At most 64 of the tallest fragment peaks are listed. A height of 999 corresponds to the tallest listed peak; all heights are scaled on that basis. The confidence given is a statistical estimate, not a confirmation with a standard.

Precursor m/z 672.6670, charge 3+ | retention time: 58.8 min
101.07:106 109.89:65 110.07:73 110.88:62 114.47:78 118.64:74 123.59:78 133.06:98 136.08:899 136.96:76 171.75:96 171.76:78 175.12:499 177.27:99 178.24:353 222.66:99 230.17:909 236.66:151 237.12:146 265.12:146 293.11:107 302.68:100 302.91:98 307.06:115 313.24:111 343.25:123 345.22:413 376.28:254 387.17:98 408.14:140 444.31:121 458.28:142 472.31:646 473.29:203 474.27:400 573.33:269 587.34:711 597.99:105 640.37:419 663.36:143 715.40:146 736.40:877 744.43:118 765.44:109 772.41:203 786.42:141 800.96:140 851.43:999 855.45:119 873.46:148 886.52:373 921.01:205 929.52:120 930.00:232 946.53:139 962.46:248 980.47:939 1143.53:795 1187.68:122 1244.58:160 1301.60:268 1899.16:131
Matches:
1) NK[+229.1629]DQGTYEDYVEGLR	0.99
Calculated monoisotopic mass: 2014.9799 Da; Share of listed intensity explained: 69%; Organism: Felis catus; Neutral mass: 2014.979 Da; Order not shown by the fragments: N1-K2, G13-L14
Fragment ions: 101.07 -> imm(Q), 136.08 -> imm(Y), 175.12 -> y1, 230.17 -> intact tag, 236.66 -> b2++, 237.12 -> internal TY-CO, 265.12 -> internal TY, 293.11 -> internal YE, 345.22 -> y3, 408.14 -> internal YED, 444.31 -> a2, 472.31 -> b2, 473.29 -> internal K[+229.1629]D, 474.27 -> y4, 573.33 -> y5, 587.34 -> b3, 715.40 -> b4, 736.40 -> y6, 772.41 -> b5, 851.43 -> y7, 855.45 -> b6-H2O, 873.46 -> b6, 962.46 -> y8-H2O, 980.47 -> y8, 1143.53 -> y9, 1244.58 -> y10, 1301.60 -> y11

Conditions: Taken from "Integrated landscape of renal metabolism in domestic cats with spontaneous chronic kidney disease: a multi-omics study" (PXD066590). The sample comes from Felis catus. Experimental condition: material: kidney medulla. The proteins had been digested by trypsin. Acquisition was done on Orbitrap Fusion Lumos.